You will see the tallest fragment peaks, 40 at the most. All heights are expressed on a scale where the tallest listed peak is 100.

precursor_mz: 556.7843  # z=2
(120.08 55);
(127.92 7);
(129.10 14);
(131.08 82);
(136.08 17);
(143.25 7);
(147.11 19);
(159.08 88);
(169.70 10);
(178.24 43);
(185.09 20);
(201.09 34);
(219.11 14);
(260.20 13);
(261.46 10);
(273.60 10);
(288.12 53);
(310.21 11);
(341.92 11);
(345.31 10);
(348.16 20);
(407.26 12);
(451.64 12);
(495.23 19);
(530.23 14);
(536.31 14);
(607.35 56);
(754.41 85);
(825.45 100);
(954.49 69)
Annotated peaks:
- 147.11: y1+
- 260.20: y2+
- 407.26: y3+
- 536.31: y4+
- 607.35: y5+
- 754.41: y6+
- 825.45: y7+
- 954.49: y8+
- 159.08: b2+
- 288.12: b3+
- 129.10: y1-H2O+
- 131.08: a2+
- 201.09: internal AE
- 219.11: internal AF
- 348.16: internal EAF
- 495.23: internal FAEF
- 120.08: Imm-F
Best match: SAEAFAEFIK (prob. 99%)
Elemental formula: C52H77N11O16
Error: -0.8 ppm
Share of listed intensity explained: 80%
Cleavages seen: 8 of 9
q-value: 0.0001
Source protein: Endoplasmic reticulum resident protein 44 isoform X2 (LOC113504396, A0A7E5WP10)
Location: 228-237
Organism: Trichoplusia ni
Order not shown by the fragments: S1-A2

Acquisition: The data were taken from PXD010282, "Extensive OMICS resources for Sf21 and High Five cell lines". The study's record names Spodoptera frugiperda and Trichoplusia ni. Sample details: strain: High Five; material: cells; extract: tryptic peptides, high pH reversed-phase prefractionated; method: MaxQuant Andromeda peak list, HCD FTMS. The peptides result from digestion with trypsin. Peaks come from MaxQuant's processed lists, in which most multiply charged fragments are given as 1+.